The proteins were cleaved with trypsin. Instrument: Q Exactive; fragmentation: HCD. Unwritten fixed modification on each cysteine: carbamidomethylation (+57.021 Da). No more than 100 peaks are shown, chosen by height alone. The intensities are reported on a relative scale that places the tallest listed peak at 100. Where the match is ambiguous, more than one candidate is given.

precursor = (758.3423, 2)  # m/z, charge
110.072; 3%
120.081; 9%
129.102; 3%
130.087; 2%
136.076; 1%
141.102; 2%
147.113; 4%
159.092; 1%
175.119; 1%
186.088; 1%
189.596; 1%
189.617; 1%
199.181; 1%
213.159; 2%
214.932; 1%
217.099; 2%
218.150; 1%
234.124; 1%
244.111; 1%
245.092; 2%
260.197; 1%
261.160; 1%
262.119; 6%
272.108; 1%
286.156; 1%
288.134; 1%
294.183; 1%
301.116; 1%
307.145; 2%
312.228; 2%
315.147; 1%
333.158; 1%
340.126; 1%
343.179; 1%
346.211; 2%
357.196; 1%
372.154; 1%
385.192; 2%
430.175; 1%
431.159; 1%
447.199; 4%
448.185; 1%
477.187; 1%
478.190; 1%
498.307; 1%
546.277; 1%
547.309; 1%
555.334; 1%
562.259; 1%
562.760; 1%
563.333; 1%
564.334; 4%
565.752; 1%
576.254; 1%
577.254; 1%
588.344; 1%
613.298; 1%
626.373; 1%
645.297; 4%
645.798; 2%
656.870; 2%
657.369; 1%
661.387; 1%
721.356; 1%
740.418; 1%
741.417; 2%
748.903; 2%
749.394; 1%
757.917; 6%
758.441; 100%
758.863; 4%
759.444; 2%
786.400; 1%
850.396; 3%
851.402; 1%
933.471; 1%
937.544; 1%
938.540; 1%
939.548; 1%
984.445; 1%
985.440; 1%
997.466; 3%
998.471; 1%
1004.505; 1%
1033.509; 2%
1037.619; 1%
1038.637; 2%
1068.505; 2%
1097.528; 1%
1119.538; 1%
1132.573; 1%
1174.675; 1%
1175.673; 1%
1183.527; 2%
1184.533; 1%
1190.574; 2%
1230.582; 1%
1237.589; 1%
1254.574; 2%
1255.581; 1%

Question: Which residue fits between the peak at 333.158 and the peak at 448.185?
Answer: The peaks are 115.027 apart, matching aspartate (D) with residue mass 115.027.

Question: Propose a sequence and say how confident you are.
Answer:
#1 FNADAFEEM(ox)VAQK [99%]

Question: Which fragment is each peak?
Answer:
| m/z | ion |
|---|---|
| 120.081 | immonium F |
| 129.102 | y1-H2O+ |
| 130.087 | y1-NH3+ |
| 147.113 | y1+ |
| 234.124 | a2+ |
| 244.111 | b2-H2O+ |
| 245.092 | b2-NH3+ |
| 262.119 | b2+ |
| 301.116 | int NAD |
| 315.147 | b3-H2O+ |
| 333.158 | b3+ |
| 346.211 | y3+ |
| 372.154 | int NADA |
| 430.175 | b4-H2O+ |
| 431.159 | b4-NH3+ |
| 448.185 | b4+ |
| 721.356 | y6+ |
| 786.400 | y7-CH4SO+ |
| 850.396 | y7+ |
| 851.402 | y7+ isotope |
| 933.471 | y8-CH4SO+ |
| 997.466 | y8+ |
| 998.471 | y8+ isotope |
| 1004.505 | y9-CH4SO+ |
| 1068.505 | y9+ |
| 1119.538 | y10-CH4SO+ |
| 1183.527 | y10+ |
| 1184.533 | y10+ isotope |
| 1190.574 | y11-CH4SO+ |
| 1254.574 | y11+ |
| 1255.581 | y11+ isotope |